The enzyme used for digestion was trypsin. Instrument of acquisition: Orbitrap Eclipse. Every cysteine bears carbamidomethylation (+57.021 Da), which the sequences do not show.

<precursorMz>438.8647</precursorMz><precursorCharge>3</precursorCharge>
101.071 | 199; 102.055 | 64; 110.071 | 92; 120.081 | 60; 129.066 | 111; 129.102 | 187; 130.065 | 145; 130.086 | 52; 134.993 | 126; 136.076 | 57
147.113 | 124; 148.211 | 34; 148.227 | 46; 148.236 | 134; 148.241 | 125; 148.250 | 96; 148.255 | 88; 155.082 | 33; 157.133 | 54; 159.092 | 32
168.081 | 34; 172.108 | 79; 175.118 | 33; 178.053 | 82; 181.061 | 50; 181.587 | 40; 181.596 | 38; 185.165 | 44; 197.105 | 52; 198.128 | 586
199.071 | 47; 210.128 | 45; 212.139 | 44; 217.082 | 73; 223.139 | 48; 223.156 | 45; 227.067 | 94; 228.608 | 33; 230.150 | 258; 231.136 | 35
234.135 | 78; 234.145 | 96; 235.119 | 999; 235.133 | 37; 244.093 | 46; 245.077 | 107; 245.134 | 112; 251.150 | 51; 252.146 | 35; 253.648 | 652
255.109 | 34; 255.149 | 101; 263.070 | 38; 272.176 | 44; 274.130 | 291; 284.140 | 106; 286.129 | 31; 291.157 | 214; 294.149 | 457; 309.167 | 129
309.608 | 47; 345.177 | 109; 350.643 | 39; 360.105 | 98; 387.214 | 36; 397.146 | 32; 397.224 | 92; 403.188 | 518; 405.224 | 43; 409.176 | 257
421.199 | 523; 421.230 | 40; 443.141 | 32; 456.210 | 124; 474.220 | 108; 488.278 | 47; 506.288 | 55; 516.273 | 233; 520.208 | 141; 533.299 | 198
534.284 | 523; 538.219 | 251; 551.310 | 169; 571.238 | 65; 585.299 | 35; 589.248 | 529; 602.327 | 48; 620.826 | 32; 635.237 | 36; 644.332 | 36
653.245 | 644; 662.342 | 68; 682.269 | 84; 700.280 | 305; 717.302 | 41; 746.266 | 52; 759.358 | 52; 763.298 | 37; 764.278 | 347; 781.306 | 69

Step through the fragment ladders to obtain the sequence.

The precursor, m/z 438.8647 with charge state 3+, has neutral mass 1313.572 Da.

From the C-terminus, the y series, with water plus one proton (19.018) as its origin:
y1 147.113: +128.095 = K
y2 294.149: +147.036 = M(+15.99)
y3 409.176: +115.027 = D
y4 538.219: +129.043 = E
y5 653.245: +115.026 = D
y6 781.306: +128.061 = Q
Gap from the last y ion to MH+: 533.27 = residues not identified by this step

b ions, from the N-terminus, starting at a proton (1.007):
b2 235.119: +234.112 = a gap consistent with A + Y, or F + S, or H + P
b3 421.199: +186.080 = W
b4 534.284: +113.085 = L/I
b5 662.342: +128.058 = Q

These singly charged ions give only part of the sequence: <gap 234.112>WLQDEDM(+15.99)K. Leu and Ile weigh the same, so both are written L.

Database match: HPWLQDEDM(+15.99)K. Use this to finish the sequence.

- HP: calculated 234.112, observed 234.112
Whole peptide: calculated 1313.571 Da, measured 1313.572.

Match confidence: 0.99
Matched peaks: 147.11 y_1 | 294.15 y_2 | 409.18 y_3 | 538.22 y_4 | 653.25 y_5 | 781.31 y_6 | 235.12 b_2 | 421.20 b_3 | 534.28 b_4 | 662.34 b_5 | 129.10 y_1-18 | 130.09 y_1-17 | 230.15 y_2-64 | 345.18 y_3-64 | 474.22 y_4-64 | 520.21 y_4-18 | 589.25 y_5-64 | 635.24 y_5-18 | 717.30 y_6-64 | 763.30 y_6-18 | 764.28 y_6-17 | 403.19 b_3-18 | 516.27 b_4-18 | 644.33 b_5-18 | 759.36 b_6-18 | 506.29 a_4 | 217.08 DE-28 internal | 227.07 DE-18 internal | 244.09 QD internal | 245.08 DE internal | 263.07 DM(+15.99) internal | 284.14 PW internal | 360.11 DED internal | 397.22 PWL internal | 101.07 immonium Q | 102.06 immonium E | 110.07 immonium H | 159.09 immonium W